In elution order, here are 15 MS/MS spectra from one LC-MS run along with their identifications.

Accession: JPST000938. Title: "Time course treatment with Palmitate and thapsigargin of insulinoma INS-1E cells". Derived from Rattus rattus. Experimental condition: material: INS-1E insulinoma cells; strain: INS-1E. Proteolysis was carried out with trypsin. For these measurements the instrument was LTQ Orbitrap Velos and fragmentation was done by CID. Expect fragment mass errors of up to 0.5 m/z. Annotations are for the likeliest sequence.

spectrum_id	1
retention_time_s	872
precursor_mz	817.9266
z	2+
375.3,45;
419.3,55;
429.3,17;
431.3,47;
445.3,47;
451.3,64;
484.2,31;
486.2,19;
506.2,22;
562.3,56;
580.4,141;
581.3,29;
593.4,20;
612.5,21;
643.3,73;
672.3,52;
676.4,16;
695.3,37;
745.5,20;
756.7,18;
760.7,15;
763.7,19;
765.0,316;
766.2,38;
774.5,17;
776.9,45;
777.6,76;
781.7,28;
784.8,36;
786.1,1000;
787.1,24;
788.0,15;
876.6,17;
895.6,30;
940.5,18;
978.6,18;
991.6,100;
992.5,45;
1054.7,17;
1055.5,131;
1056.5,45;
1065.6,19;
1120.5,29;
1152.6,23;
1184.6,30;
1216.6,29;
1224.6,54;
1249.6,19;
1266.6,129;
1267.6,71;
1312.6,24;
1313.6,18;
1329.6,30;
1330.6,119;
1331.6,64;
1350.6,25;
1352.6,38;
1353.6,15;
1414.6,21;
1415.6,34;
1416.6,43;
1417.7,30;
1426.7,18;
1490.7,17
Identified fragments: y2 (580.4) | b7 (1055.5) | y1 (451.3) | y2-H2O (562.3) | b1 (419.3) | b7 isotope (1056.5) | y3 (695.3) | b8 (1184.6) | y5 (895.6) | y8 (1216.6) | y2 isotope (581.3) | b2 (506.2) | b3 (593.4) | b6 (940.5)
Proposed sequence: [+304.2054]-NSSM[+15.9949]SLDEK[+304.2054]
How sure: fairly high
Other contenders: none
Precursor error: -3.4 ppm
Bonds covered: 7 of 8
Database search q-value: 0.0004
Protein match: Neuron navigator 2 (Nav2, A0ABK0KW69)
Order not shown by the fragments: S5-L6

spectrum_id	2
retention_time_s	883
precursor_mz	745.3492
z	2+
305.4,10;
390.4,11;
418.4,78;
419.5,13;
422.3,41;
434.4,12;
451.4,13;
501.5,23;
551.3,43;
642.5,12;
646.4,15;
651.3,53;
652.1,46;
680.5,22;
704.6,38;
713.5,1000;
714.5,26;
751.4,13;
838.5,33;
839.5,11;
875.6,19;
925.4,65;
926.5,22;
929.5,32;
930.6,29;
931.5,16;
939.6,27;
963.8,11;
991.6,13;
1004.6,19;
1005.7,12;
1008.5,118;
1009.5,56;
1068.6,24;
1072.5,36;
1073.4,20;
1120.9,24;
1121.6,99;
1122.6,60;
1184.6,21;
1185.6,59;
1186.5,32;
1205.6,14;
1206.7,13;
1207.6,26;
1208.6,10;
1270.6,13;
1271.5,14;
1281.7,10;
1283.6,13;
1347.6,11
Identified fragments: b1 (418.4) | y8 (925.4) | y4 (551.3) | y3 (422.3) | y9 (1072.5) | y7 (838.5) | b6 (939.6) | b7 (1068.6) | y8 isotope (926.5) | y5 (680.5) | y9 isotope (1073.4) | b1 isotope (419.5) | y7 isotope (839.5)
Proposed sequence: [+304.2054]-LM[+15.9949]SSAEESC[+57.0215]R
How sure: fairly high
Other contenders: none
Precursor error: -1.1 ppm
Bonds covered: 6 of 9
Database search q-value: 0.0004
Protein match: Integrator complex subunit 1 (Ints1, F1M8D7)
Order not shown by the fragments: S4-A5, S8-R10

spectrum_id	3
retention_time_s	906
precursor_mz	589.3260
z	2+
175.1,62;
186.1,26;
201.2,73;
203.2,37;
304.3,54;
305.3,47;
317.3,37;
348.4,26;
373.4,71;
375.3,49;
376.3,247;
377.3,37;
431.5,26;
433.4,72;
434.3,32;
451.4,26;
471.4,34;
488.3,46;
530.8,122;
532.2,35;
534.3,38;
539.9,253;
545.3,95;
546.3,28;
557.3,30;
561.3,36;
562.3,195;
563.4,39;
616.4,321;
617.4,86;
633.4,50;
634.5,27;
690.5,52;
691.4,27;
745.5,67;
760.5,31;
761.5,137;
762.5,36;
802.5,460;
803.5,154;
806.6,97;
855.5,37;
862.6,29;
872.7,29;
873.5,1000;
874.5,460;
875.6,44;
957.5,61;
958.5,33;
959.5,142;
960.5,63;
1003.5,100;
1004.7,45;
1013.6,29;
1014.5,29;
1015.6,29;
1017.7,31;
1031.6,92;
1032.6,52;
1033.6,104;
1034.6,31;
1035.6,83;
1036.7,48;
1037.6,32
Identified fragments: y8 (802.5) | y6 (616.4) | b1 (376.3) | b3 (562.3) | y8 isotope (803.5) | b6 (761.5) | b8 (1003.5) | y5 (545.3) | y6 isotope (617.4) | b2 (433.4) | y7 (745.5) | y1 (175.1) | y2 (304.3) | b5 (690.5) | b4 (633.4) | y4 (488.3) | b8 isotope (1004.7) | b3 isotope (563.4) | a3 (534.3) | b1 isotope (377.3) | b6 isotope (762.5) | y4-NH3 (471.4) | y5 isotope (546.3) | b5 isotope (691.4) | b4 isotope (634.5) | a1 (348.4)
Proposed sequence: [+304.2054]-AGEAGAIER
How sure: high
Other contenders: none
Precursor error: -2.6 ppm
Bonds covered: 8 of 8
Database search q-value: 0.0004
Protein match: Chaperone Ric-8B (Ric8b, Q80ZG0)
Order not shown by the fragments: none

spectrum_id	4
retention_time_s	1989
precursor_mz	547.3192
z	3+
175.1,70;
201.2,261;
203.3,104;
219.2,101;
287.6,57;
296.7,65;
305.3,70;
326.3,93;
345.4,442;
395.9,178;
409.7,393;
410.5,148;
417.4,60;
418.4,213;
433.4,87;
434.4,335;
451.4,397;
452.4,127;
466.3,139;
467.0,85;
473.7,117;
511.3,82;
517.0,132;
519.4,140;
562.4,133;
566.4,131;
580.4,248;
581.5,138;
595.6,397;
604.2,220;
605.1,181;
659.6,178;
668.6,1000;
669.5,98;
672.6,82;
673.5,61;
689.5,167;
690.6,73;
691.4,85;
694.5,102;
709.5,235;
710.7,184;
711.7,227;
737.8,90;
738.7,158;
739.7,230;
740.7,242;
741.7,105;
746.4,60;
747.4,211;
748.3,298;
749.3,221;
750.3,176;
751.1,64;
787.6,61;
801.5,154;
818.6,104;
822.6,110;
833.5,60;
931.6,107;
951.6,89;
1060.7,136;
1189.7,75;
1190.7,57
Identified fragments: b3^2+ (345.4) | y1 (451.4) | b7^2+ (595.6) | b4^2+ (409.7) | y1-NH3 (434.4) | y2 (580.4) | y3 (709.5) | b1 (418.4) | b3 (689.5) | b4-NH3 (801.5) | b5^2+ (466.3) | b6 (1060.7) | y2-H2O (562.4) | y1 isotope (452.4) | y4 (822.6) | b5 (931.6) | b4 (818.6) | y5 (951.6) | y1-H2O (433.4) | y3-H2O (691.4) | b3-NH3 (672.6) | b7 (1189.7) | b3 isotope (690.6) | b7 isotope (1190.7)
Proposed sequence: [+304.2054]-LRDEIEEK[+304.2054]
How sure: high
Other contenders: none
Precursor error: -2.7 ppm
Bonds covered: 6 of 7
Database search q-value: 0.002
Protein match: Kinesin heavy chain isoform 5C (Kif5c, P56536)
Order not shown by the fragments: R2-D3

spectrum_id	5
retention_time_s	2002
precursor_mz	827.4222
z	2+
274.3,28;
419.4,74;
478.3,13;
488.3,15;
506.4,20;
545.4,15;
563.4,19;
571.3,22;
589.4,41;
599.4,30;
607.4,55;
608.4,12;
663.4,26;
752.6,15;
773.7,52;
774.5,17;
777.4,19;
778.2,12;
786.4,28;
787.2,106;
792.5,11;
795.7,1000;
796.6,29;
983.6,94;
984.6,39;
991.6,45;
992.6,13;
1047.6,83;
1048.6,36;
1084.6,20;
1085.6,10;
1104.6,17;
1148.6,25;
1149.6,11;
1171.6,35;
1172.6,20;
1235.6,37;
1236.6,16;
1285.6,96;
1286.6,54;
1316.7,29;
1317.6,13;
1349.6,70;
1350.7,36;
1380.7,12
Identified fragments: y9 (1047.6) | b1 (419.4) | b3 (607.4) | b7 (991.6) | b3-H2O (589.4) | y11 (1235.6) | y9 isotope (1048.6) | y2 (274.3) | y5 (663.4) | y10 (1148.6) | b2 (506.4) | b8 (1104.6) | y11 isotope (1236.6) | b2-H2O (488.3) | a2 (478.3) | b7 isotope (992.6) | b3 isotope (608.4) | y10 isotope (1149.6)
Proposed sequence: [+304.2054]-NSTPSAELM[+15.9949]EVR
How sure: high
Other contenders: none
Precursor error: -2.9 ppm
Bonds covered: 6 of 11
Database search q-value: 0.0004
Protein match: Neurobeachin (Nbea, A0A8I6AP41)
Order not shown by the fragments: P4-E7, M9-E10, V11-R12

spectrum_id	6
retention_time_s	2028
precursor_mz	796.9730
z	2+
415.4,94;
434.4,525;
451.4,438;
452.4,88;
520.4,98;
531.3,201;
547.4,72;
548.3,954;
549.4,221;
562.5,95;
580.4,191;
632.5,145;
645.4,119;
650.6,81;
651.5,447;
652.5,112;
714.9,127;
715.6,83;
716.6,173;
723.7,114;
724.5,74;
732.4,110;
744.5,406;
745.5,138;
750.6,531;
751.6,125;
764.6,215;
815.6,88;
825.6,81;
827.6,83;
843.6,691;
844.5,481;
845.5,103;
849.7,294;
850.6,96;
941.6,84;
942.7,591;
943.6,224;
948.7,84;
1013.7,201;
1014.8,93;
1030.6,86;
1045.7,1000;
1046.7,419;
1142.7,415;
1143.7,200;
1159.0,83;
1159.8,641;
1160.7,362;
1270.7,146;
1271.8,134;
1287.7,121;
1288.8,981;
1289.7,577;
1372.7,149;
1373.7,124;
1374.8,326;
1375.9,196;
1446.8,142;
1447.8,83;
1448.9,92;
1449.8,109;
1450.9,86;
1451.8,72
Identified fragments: y7 (1045.7) | b2 (548.3) | b5 (843.6) | y8 (1159.8) | b6 (942.7) | y4 (750.6) | b1 (434.4) | b5 isotope (844.5) | y3 (651.5) | y1 (451.4) | y7 isotope (1046.7) | b8 (1142.7) | b4 (744.5) | y8 isotope (1160.7) | y5 (849.7) | b6 isotope (943.6) | b2 isotope (549.4) | b2-NH3 (531.3) | b7 (1013.7) | b8 isotope (1143.7) | y2 (580.4) | a4 (716.6) | b4 isotope (745.5) | y4 isotope (751.6) | b3 (645.4) | y3 isotope (652.5) | a2 (520.4) | y5 isotope (850.6) | y2-H2O (562.5) | b7 isotope (1014.8) | y1 isotope (452.4) | y6 (948.7) | b5-H2O (825.6)
Proposed sequence: [+304.2054]-ENPVVVAEK[+304.2054]
How sure: high
Other contenders: none
Precursor error: -5.0 ppm
Bonds covered: 8 of 8
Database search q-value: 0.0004
Order not shown by the fragments: none

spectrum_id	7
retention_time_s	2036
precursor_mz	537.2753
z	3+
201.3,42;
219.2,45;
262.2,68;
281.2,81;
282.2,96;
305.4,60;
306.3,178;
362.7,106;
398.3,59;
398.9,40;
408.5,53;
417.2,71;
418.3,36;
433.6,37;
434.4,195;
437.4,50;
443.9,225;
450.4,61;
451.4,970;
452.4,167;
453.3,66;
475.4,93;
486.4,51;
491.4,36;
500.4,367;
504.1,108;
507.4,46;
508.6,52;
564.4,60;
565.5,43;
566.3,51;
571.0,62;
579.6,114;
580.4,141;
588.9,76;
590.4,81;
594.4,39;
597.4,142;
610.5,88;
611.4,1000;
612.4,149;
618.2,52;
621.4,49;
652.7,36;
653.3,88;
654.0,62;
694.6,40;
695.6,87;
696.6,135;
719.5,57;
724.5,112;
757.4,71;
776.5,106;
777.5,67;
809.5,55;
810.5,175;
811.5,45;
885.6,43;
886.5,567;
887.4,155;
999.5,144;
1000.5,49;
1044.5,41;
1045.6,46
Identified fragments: y2 (611.4) | y1 (451.4) | b4 (886.5) | b5^2+ (500.4) | b4^2+ (443.9) | b1 or y1-NH3 (434.4) | y2^2+ (306.3) | y1 isotope (452.4) | b4 isotope (887.4) | y2 isotope (612.4) | b5 (999.5) | b2 (597.4) | y3 (724.5) | y3^2+ (362.7) | y6^2+ (588.9) | b3 (757.4) | b5 isotope (1000.5) | y5^2+ (507.4) | y2-NH3 (594.4)
Proposed sequence: [+304.2054]-EYC[+57.0215]ELC[+57.0215]K[+304.2054]
How sure: high
Other contenders: none
Precursor error: -3.8 ppm
Bonds covered: 6 of 6
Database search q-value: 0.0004
Order not shown by the fragments: none

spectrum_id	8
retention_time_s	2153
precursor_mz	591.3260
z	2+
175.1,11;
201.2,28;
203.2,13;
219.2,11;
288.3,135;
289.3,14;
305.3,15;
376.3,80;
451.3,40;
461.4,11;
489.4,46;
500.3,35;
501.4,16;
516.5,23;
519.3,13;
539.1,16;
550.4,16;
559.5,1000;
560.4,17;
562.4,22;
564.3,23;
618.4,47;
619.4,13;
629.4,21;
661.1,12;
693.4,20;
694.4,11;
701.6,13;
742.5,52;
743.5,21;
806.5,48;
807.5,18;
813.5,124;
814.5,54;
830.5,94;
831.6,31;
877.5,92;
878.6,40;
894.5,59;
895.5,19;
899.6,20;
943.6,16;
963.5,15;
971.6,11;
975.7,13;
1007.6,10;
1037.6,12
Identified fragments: y2 (288.3) | b5-NH3 (877.5) | b1 (376.3) | b5 (894.5) | y6 (806.5) | b3 (618.4) | b2 (489.4) | b5-NH3 isotope (878.6) | y4 (564.3) | y5 (693.4) | b5 isotope (895.5) | y6 isotope (807.5) | b3 isotope (619.4) | y5 isotope (694.4) | y1 (175.1) | b6 (1007.6)
Proposed sequence: [+304.2054]-AIEM[+15.9949]ELR
How sure: fairly high
Other contenders: none
Precursor error: -4.6 ppm
Bonds covered: 5 of 6
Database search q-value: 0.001
Order not shown by the fragments: M4-E5

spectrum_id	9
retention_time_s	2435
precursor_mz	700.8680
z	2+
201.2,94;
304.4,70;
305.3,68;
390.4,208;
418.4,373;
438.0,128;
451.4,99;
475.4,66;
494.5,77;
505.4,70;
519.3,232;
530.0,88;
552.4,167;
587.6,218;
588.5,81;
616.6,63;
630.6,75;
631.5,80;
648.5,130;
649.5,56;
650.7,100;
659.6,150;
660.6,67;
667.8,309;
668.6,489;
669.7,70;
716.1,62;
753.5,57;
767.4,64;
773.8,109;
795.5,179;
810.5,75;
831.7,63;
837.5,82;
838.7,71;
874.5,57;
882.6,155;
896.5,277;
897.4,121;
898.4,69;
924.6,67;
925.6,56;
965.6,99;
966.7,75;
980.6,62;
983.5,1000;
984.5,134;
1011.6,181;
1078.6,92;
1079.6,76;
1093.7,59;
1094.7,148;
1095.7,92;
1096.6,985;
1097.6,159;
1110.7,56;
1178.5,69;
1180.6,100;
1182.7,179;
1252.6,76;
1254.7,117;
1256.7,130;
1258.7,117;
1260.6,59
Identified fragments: y8 (983.5) | b1 (418.4) | y7 (896.5) | y4 (519.3) | a1 or y3 (390.4) | b6 (1011.6) | y6 (795.5) | b5 (882.6) | b7-H2O (1094.7) | y8 isotope (984.5) | y5 (648.5) | y7 isotope (897.4) | y8-H2O (965.6) | b7-H2O isotope (1095.7) | y8-H2O isotope (966.7) | b2 (505.4) | b4 (753.5) | y5 isotope (649.5)
Proposed sequence: [+304.2054]-LSTFEETNR
How sure: high
Other contenders: none
Precursor error: -2.5 ppm
Bonds covered: 6 of 8
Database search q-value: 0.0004
Order not shown by the fragments: T7-R9

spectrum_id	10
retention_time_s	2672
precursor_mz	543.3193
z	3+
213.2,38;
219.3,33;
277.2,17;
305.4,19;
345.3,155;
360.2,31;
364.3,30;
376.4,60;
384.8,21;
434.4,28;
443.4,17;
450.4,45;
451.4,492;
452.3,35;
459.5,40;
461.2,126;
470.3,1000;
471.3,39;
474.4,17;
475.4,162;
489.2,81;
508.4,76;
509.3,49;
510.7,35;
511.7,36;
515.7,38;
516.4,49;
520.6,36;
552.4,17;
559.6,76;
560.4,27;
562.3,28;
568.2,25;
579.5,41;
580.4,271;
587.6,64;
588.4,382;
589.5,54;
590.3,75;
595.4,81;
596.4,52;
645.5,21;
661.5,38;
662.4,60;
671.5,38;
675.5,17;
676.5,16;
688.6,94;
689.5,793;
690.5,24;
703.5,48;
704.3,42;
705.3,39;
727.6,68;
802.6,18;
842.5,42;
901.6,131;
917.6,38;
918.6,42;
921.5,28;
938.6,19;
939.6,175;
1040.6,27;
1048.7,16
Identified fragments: y5^2+ (470.3) | b4 (689.5) | y1 (451.4) | b3 (588.4) | y2 (580.4) | y5 (939.6) | b2 (475.4) | b4^2+ (345.3) | b6 (901.6) | y5-H2O^2+ (461.2) | y3 (727.6) | b1 (376.4) | y4 (842.5) | b4-H2O (671.5) | y1 isotope (452.3) | y3^2+ (364.3) | y5-H2O (921.5) | y1-NH3 (434.4) | a3 (560.4) | y6 (1040.6) | b4 isotope (690.5) | b5-H2O^2+ (384.8) | b7 (1048.7)
Proposed sequence: [+304.2054]-AVITPDFEK[+304.2054]
How sure: high
Other contenders: none
Precursor error: -5.0 ppm
Bonds covered: 8 of 8
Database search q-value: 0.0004
Protein match: Deoxynucleotidyltransferase, terminal, interacting protein 2 (Dnttip2, D3ZHM7)
Order not shown by the fragments: none

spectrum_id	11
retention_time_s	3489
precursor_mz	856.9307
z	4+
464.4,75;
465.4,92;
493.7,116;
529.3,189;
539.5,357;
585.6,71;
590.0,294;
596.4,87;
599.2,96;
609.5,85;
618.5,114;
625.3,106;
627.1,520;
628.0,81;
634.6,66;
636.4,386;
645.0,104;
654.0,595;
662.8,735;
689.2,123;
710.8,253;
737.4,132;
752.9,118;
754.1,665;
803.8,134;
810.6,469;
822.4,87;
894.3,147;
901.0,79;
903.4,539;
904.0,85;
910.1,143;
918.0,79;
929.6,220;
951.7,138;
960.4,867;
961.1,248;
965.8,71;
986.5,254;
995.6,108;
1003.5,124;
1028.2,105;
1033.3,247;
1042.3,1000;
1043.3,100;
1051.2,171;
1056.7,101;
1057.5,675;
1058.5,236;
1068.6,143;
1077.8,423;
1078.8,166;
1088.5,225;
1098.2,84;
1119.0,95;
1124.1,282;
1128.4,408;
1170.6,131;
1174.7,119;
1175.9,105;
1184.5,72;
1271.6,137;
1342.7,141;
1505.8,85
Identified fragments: y19^2+ (1042.3) | b15^2+ or y18^2+ (960.4) | b7 (1057.5) | y14^2+ (754.1) | y12^2+ (654.0) | b14^2+ (903.4) | y15^2+ (810.6) | y9 or y20^2+ (1077.8) | y21^2+ (1128.4) | b9^2+ (636.4) | y9^2+ (539.5) | y10^2+ (590.0) | b19^2+ (1124.1) | b6 (986.5) | y13^2+ (710.8) | y19-H2O^2+ (1033.3) | b7 isotope (1058.5) | b18^2+ (1088.5) | b5 (929.6) | b17-H2O^2+ (1051.2) | y17^2+ (910.1) | b10 (1342.7) | b9 (1271.6) | y6 (737.4) | b8 (1170.6) | b16^2+ (1003.5) | b20^2+ (1174.7) | b1 (465.4) | b11 (1505.8) | y5 (609.5) | y17-H2O^2+ (901.0) | y22^2+ (1184.5)
Proposed sequence: [+304.2054]-C[+57.0215]GDYEGALTAYTQALSLGATPQDQAILHR
How sure: high
Other contenders: none
Precursor error: -2.9 ppm
Bonds covered: 18 of 28
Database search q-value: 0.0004
Order not shown by the fragments: G2-E5, Q13-A14, P21-D23, A25-R29

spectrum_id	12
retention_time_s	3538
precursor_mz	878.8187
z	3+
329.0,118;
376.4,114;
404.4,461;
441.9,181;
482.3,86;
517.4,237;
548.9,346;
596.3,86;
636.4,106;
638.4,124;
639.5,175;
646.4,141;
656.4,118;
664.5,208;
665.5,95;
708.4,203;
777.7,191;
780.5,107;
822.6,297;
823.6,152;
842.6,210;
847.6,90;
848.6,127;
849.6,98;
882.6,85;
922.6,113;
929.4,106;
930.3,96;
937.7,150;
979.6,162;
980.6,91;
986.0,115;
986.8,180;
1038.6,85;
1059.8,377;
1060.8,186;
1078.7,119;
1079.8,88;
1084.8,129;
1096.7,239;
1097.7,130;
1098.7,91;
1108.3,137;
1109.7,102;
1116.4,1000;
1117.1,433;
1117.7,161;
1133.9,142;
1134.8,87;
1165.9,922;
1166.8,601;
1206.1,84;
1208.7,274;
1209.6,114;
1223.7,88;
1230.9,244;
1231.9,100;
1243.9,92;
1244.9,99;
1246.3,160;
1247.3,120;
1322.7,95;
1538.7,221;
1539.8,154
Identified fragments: y19^2+ (1116.4) | b1 (404.4) | y18^2+ (1059.8) | y9^2+ (548.9) | b19^2+ (1230.9) | y9 (1096.7) | b2 (517.4) | b11 (1538.7) | b3 (664.5) | b4 (777.7) | y7^2+ (441.9) | y5-NH3 (639.5) | b11 isotope (1539.8) | b5 (937.7) | b3-H2O (646.4) | y9 isotope (1097.7) | y5-H2O (638.4) | y9-H2O (1078.7) | y5^2+ (329.0) | y5 (656.4) | y17^2+ (986.0) | a1 (376.4) | y16^2+ (929.4) | a3 (636.4) | b7 (1109.7) | b3 isotope (665.5) | b9 (1322.7) | b8 (1223.7) | y9-H2O isotope (1079.8) | b6 or b16^2+ (1038.6) | y7 (882.6)
Proposed sequence: [+304.2054]-VLFIC[+57.0215]TANVTDTIPEPLRDR
How sure: fairly high
Other contenders: none
Precursor error: +7.2 ppm
Bonds covered: 12 of 19
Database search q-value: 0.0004
Protein match: Lon protease homolog, mitochondrial (Lonp1, Q924S5)
Order not shown by the fragments: T6-A7, T10-D11, T12-I13, P14-E15, P16-D19

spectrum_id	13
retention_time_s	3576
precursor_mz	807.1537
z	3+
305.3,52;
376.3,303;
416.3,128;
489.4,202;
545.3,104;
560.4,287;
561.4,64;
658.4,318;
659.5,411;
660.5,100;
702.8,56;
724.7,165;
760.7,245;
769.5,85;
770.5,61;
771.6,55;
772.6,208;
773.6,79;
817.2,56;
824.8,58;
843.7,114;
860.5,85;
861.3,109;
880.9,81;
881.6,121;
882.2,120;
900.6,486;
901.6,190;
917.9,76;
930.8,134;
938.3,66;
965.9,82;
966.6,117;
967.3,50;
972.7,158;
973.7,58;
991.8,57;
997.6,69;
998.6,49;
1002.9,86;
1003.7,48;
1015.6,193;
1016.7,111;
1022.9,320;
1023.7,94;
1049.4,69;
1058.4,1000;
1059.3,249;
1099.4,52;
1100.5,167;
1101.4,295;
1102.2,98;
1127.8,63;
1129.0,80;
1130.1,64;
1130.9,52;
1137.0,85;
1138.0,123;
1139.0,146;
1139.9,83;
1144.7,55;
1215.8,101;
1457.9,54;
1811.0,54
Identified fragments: y7 (900.6) | b4 (659.5) | y15^2+ (1022.9) | y5 (658.4) | b1 (376.3) | b3 (560.4) | b9^2+ (760.7) | b5 (772.6) | b2 (489.4) | y8 (1015.6) | y7 isotope (901.6) | y9^2+ (724.7) | b7 (972.7) | y13^2+ (930.8) | y3 (416.3) | b6 (843.7) | y8 isotope (1016.7) | y4 (545.3) | b4 isotope (660.5) | b13^2+ (1002.9) | y6-H2O (769.5) | y14^2+ (965.9) | y12^2+ (880.9) | b5 isotope (773.6) | y8-H2O (997.6) | b12^2+ (938.3) | b3 isotope (561.4) | y11^2+ (824.8) | b7 isotope (973.7) | b10^2+ (817.2) | y8-H2O isotope (998.6)
Proposed sequence: [+304.2054]-ALAVLAEK[+304.2054]DLELEQLR
How sure: fairly high
Other contenders: none
Precursor error: +3.5 ppm
Bonds covered: 13 of 15
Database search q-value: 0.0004
Protein match: GRIP and coiled-coil domain-containing protein 1 (Gcc1, A6IEA5)
Order not shown by the fragments: Q14-R16

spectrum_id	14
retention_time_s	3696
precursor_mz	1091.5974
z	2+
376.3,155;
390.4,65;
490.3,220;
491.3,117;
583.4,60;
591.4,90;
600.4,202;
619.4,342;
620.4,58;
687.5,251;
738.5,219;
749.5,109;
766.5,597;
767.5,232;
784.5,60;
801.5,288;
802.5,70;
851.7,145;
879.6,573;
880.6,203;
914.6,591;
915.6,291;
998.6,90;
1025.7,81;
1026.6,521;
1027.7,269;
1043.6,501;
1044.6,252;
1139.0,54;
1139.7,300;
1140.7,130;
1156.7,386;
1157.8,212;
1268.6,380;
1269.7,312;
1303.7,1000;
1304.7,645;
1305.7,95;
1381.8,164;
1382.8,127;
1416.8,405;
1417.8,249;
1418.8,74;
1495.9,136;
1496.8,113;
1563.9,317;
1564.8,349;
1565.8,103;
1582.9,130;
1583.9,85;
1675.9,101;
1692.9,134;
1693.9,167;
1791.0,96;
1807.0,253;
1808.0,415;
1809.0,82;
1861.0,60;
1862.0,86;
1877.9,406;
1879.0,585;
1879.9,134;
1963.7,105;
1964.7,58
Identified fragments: y11 (1303.7) | y11 isotope (1304.7) | b4 (766.5) | y8 (914.6) | b5 (879.6) | b6 (1026.6) | y9 (1043.6) | y12 (1416.8) | y10 (1156.7) | b8 (1268.6) | b11-H2O (1564.8) | b3 (619.4) | y13 (1563.9) | b8 isotope (1269.7) | b7 or y10-NH3 (1139.7) | y8 isotope (915.6) | y7 (801.5) | b6 isotope (1027.7) | y15 (1807.0) | y9 isotope (1044.6) | y6 (687.5) | y12 isotope (1417.8) | b4 isotope (767.5) | b2 (490.3) | a4 (738.5) | y10 isotope (1157.8) | b5 isotope (880.6) | y5 (600.4) | y14 isotope (1693.9) | b9 (1381.8) | b1 (376.3) | b10 (1495.9) | y14 (1692.9) | b11 (1582.9) | b9 isotope (1382.8) | b10 isotope (1496.8) | b4-NH3 (749.5) | b11-H2O isotope (1565.8) | y14-NH3 (1675.9) | a3 (591.4) | a6 (998.6) | b14-H2O (1862.0) | b11 isotope (1583.9) | y9-H2O (1025.7) | y7 isotope (802.5) | y3 (390.4) | y7-NH3 (784.5) | y5-NH3 (583.4) | b3 isotope (620.4)
Proposed sequence: [+304.2054]-ANEFIFLELNSPISQR
How sure: high
Other contenders: none
Precursor error: +3.0 ppm
Bonds covered: 12 of 15
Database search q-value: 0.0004
Protein match: Sentrin-specific protease 7 (Senp7, D3ZF42)
Order not shown by the fragments: P12-I13, S14-R16

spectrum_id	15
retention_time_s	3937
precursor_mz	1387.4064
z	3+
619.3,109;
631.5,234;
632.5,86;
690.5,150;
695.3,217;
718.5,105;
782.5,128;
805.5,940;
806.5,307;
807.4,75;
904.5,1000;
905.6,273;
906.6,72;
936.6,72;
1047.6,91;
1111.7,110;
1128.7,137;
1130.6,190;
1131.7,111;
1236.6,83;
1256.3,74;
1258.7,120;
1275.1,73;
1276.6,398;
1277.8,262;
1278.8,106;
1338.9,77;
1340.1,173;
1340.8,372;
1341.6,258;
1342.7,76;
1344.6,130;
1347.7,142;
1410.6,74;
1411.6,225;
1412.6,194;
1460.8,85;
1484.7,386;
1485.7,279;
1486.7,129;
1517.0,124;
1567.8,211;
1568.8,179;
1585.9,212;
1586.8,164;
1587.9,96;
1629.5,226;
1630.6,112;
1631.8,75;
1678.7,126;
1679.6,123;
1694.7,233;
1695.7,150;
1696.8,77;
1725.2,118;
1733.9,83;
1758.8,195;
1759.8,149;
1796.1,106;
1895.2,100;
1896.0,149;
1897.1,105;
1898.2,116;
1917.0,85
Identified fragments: b6 (904.5) | b5 (805.5) | b11 (1484.7) | y9 (1340.8) | b5 isotope (806.5) | b11 isotope (1485.7) | b6 isotope (905.6) | y10 (1411.6) | y3 (695.3) | b12 (1585.9) | y13 (1758.8) | y10 isotope (1412.6) | b8 (1130.6) | b12 isotope (1586.8) | b4 (690.5) | y13 isotope (1759.8) | y7 (1128.7) | y4 (782.5) | y28^2+ (1678.7) | b26^2+ (1517.0) | b9 (1258.7) | b8 isotope (1131.7) | y7-NH3 (1111.7) | b3 (619.3) | b14 (1796.1) | b15 (1895.2) | y22^2+ (1338.9) | b24^2+ (1410.6) | y14^2+ (936.6)
Proposed sequence: [+304.2054]-SLNADVPEQLITPLVSLGHISM[+15.9949]LAPDQFASPM[+15.9949]K[+304.2054]
How sure: high
Other contenders: none
Precursor error: -4.4 ppm
Bonds covered: 17 of 32
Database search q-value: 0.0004
Protein match: Sister chromatid cohesion protein PDS5 homolog A (Pds5a, A4L9P7)
Order not shown by the fragments: S1-N3, P7-E8, P13-L14, S16-H19, S21-L23, P25-D26, Q27-A29, P31-K33